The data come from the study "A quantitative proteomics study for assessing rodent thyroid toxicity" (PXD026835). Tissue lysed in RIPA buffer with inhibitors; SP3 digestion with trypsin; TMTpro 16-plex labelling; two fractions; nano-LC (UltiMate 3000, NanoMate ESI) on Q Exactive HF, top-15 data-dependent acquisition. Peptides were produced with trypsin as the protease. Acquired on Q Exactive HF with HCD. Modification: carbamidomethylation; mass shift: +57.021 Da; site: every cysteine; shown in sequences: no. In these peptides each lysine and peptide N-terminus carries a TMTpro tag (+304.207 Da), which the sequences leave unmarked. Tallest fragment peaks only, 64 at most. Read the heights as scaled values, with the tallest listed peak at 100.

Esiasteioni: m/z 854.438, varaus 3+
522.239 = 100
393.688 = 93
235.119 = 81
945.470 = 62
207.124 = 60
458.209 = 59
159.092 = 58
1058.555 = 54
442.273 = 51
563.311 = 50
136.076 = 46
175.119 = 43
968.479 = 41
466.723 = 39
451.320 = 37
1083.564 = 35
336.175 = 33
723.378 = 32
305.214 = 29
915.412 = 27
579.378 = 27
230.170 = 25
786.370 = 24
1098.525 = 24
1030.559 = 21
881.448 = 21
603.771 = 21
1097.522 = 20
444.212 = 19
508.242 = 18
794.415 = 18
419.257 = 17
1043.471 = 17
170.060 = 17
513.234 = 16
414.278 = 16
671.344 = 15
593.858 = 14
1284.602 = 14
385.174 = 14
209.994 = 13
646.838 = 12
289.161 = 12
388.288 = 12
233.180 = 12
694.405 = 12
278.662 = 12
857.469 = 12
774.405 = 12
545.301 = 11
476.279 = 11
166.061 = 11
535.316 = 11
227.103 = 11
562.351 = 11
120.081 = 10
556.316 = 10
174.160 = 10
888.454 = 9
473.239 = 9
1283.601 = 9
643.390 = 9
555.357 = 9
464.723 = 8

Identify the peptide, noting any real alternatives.
#1 NGSPNGGGLPHWPEYDQK (0.99)

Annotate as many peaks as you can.
136.076 -> imm(Y), 159.092 -> imm(W), 305.214 -> whole tag, 419.257 -> b(1), 451.320 -> y(1), 476.279 -> b(2), 535.316 -> a(3), 545.301 -> b(3)-18, 562.351 -> y(2)-17, 563.311 -> b(3), 579.378 -> y(2), 646.838 -> b(11)^2, 694.405 -> y(3), 774.405 -> b(5), 857.469 -> y(4), 888.454 -> b(7), 945.470 -> b(8), 1030.559 -> a(9), 1058.555 -> b(9), 1083.564 -> y(6)

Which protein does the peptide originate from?
Carboxylic ester hydrolase (Ces1d, A6KD48), residues 504 to 521.